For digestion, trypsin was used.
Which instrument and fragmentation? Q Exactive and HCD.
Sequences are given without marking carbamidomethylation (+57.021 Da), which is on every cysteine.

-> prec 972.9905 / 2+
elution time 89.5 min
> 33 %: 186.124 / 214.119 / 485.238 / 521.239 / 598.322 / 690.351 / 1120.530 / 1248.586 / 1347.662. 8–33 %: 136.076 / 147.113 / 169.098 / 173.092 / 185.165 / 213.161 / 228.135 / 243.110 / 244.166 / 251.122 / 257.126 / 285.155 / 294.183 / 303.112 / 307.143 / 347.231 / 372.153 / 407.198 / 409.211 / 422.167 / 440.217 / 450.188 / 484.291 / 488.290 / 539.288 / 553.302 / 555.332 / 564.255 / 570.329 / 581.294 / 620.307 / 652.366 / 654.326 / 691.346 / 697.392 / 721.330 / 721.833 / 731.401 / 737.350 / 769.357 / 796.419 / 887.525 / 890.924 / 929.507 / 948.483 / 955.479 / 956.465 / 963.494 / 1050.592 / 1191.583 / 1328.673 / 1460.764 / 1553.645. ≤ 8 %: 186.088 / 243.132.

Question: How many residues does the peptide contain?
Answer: 20 residues long.

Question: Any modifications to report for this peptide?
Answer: Modifications to report: none.

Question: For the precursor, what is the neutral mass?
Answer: The neutral mass is 1943.966 Da, from (m/z − 1.00728) × 2.

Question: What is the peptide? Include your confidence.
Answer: GGQELLVGAGDGTVAVVDCK
Confidence: almost certain, 99%
Other contenders: -

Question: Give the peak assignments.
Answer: y1 147.113, int(LV-CO) 185.165, int(GQ) 186.088, int(LV) 213.161, int(VGA) 228.135, b3 243.110, int(EL) 243.132, int(VGAG) 285.155, y2 307.143, b4 372.153, y3 422.167, b5 485.238, y4 521.239, a6 570.329, b6-NH3 581.294, b6 598.322, y5 620.307, y6 691.346, b7 697.392, y9 948.483, y11 1120.530, y12 1191.583, y13 1248.586, y14 1347.662, y15 1460.764

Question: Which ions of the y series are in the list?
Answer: y1, y2, y3, y4, y5, y6, y9, y11, y12, y13, y14 and y15.

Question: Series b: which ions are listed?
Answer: b3, b4, b5, b6 and b7.